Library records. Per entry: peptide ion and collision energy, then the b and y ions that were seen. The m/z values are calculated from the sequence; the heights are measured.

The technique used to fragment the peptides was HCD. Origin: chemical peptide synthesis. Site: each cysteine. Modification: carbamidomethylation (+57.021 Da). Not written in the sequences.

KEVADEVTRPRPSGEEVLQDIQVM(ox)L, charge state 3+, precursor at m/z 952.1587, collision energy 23
```
132.102 1 (y1),
258.145 4 (b2),
279.137 100 (y2),
357.213 4 (b3),
378.206 60 (y3),
428.250 3 (b4),
506.264 18 (y4),
543.277 6 (b5),
619.348 8 (y5),
641.349 2 (b11²⁺),
672.320 2 (b6),
734.375 2 (y6),
826.424 85 (b15²⁺),
862.434 4 (y7),
890.945 5 (b16²⁺),
913.969 2 (y16²⁺),
940.479 16 (b17²⁺),
975.518 3 (y8),
997.021 16 (b18²⁺),
1042.544 2 (y18²⁺),
1061.050 17 (b19²⁺),
1092.078 2 (y19²⁺),
1118.564 45 (b20²⁺),
1156.599 6 (y20²⁺),
1175.106 44 (b21²⁺),
1214.113 4 (y21²⁺),
1239.135 61 (b22²⁺),
1249.631 7 (y22²⁺),
1288.669 47 (b23²⁺),
1299.166 8 (y23²⁺),
1362.187 3 (b24²⁺),
1363.687 9 (y24²⁺)
```

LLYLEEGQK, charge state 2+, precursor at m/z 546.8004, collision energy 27
```
147.113 1 (y1),
227.175 35 (b2),
275.171 1 (y2),
332.193 5 (y3),
352.185 1 (y6²⁺),
390.239 8 (b3),
433.716 11 (y7²⁺),
461.235 6 (y4),
490.258 2 (y8²⁺),
503.323 1 (b4),
590.278 19 (y5),
632.365 1 (b5),
703.362 26 (y6),
761.408 1 (b6),
818.429 1 (b7),
866.425 100 (y7),
946.488 1 (b8),
979.509 11 (y8)
```

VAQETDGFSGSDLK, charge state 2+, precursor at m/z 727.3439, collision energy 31
```
147.113 31 (y1),
171.113 47 (b2),
260.197 31 (y2),
299.171 49 (b3),
375.224 10 (y3),
428.214 16 (b4),
462.256 6 (y4),
519.277 30 (y5),
529.262 5 (b5),
606.309 71 (y6),
642.291 24 (y12²⁺),
644.289 4 (b6),
677.810 8 (y13²⁺),
701.310 5 (b7),
753.378 17 (y7),
810.399 67 (y8),
925.426 66 (y9),
1026.474 100 (y10),
1155.516 81 (y11),
1283.575 18 (y12),
1354.612 13 (y13)
```

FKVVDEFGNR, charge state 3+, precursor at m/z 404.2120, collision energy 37
```
175.119 27 (y1),
247.130 1 (y4²⁺),
276.171 16 (b2),
289.162 9 (y2),
295.171 1 (b5²⁺),
346.183 100 (y3),
375.239 13 (b3),
433.226 1 (b7²⁺),
474.307 5 (b4),
493.252 35 (y4),
589.334 3 (b5),
622.294 6 (y5),
718.377 1 (b6),
737.321 3 (y6),
836.390 2 (y7),
935.458 1 (y8)
```

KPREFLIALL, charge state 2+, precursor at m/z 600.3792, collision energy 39
```
132.102 17 (y1),
226.155 1 (b2),
245.186 33 (y2),
316.223 1 (y3),
329.687 5 (b5²⁺),
382.256 4 (b3),
386.229 42 (b6²⁺),
442.771 31 (b7²⁺),
478.290 23 (b8²⁺),
511.299 4 (b4),
534.832 2 (b9²⁺),
658.367 13 (b5),
771.451 82 (b6),
884.535 54 (b7),
955.572 100 (b8),
974.603 1 (y8),
1068.656 8 (b9),
1071.656 6 (y9)
```

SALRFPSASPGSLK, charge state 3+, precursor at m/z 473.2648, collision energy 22
```
147.113 1 (y1),
159.076 19 (b2),
214.634 1 (b4²⁺),
251.155 15 (y5²⁺),
260.197 1 (y2),
272.160 1 (b3),
288.169 3 (b5²⁺),
294.671 8 (y6²⁺),
330.190 1 (y7²⁺),
336.695 5 (b6²⁺),
347.229 1 (y3),
380.211 7 (b7²⁺),
404.250 3 (y4),
415.730 6 (b8²⁺),
422.232 6 (y9²⁺),
428.262 2 (b4),
459.246 10 (b9²⁺),
495.766 1 (y10²⁺),
501.303 31 (y5),
507.772 1 (b10²⁺),
536.283 1 (b11²⁺),
573.817 12 (y11²⁺),
575.330 10 (b5),
579.799 1 (b12²⁺),
588.335 16 (y6),
630.359 100 (y12²⁺),
636.341 1 (b13²⁺),
659.372 13 (y7),
665.878 10 (y13²⁺),
672.383 1 (b6),
746.404 7 (y8),
759.415 5 (b7),
830.452 8 (b8),
843.457 2 (y9),
917.484 4 (b9),
990.525 1 (y10)
```

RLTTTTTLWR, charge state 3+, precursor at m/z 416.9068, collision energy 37
```
175.119 100 (y1),
270.192 28 (b2),
361.198 88 (y2),
371.240 36 (b3),
472.288 30 (b4),
474.282 65 (y3),
573.336 18 (b5),
575.330 58 (y4),
676.378 31 (y5)
```

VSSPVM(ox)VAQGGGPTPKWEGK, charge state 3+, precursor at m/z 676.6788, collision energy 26
```
147.113 3 (y1),
187.108 25 (b2),
204.134 18 (y2),
333.177 1 (y3),
371.193 2 (b4),
372.706 2 (y6²⁺),
470.261 2 (b5),
471.756 2 (y8²⁺),
528.777 2 (y10²⁺),
557.288 13 (y11²⁺),
617.296 3 (b6),
621.317 10 (y12²⁺),
656.836 45 (y13²⁺),
706.370 32 (y14²⁺),
744.404 12 (y6),
779.888 62 (y15²⁺),
829.422 25 (y16²⁺),
877.948 100 (y17²⁺),
912.951 3 (b18²⁺),
921.464 66 (y18²⁺),
942.504 3 (y8),
964.980 62 (y19²⁺),
1056.547 2 (y10),
1113.569 8 (y11),
1312.664 3 (y13)
```

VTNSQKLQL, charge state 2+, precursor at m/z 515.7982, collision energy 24
```
132.102 19 (y1),
201.123 68 (b2),
260.160 16 (y2),
315.166 4 (b3),
373.245 3 (y3),
386.222 4 (b7²⁺),
402.198 5 (b4),
415.740 14 (y7²⁺),
450.251 42 (b8²⁺),
466.264 26 (y8²⁺),
501.340 12 (y4),
530.257 8 (b5),
629.398 16 (y5),
658.352 6 (b6),
716.430 38 (y6),
771.436 38 (b7),
830.473 100 (y7),
899.495 23 (b8),
931.521 25 (y8)
```

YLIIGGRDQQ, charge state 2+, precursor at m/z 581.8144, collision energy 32
```
147.076 6 (y1),
275.135 1 (y2),
277.155 90 (b2),
330.657 1 (y6²⁺),
387.199 3 (y7²⁺),
390.239 19 (b3),
443.741 1 (y8²⁺),
500.283 1 (y9²⁺),
503.323 1 (b4),
508.780 1 (b9²⁺),
546.263 1 (y4),
560.344 1 (b5),
603.284 11 (y5),
660.306 100 (y6),
773.390 84 (y7),
886.474 54 (y8),
888.494 1 (b8),
999.558 4 (y9),
1016.552 2 (b9)
```

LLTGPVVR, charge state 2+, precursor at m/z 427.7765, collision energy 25
```
175.119 2 (y1),
227.175 27 (b2),
235.658 5 (y4²⁺),
264.169 1 (y5²⁺),
274.187 1 (y2),
314.692 4 (y6²⁺),
328.223 3 (b3),
371.235 2 (y7²⁺),
373.256 1 (y3),
385.245 1 (b4),
470.309 10 (y4),
527.330 19 (y5),
628.378 100 (y6),
741.462 7 (y7)
```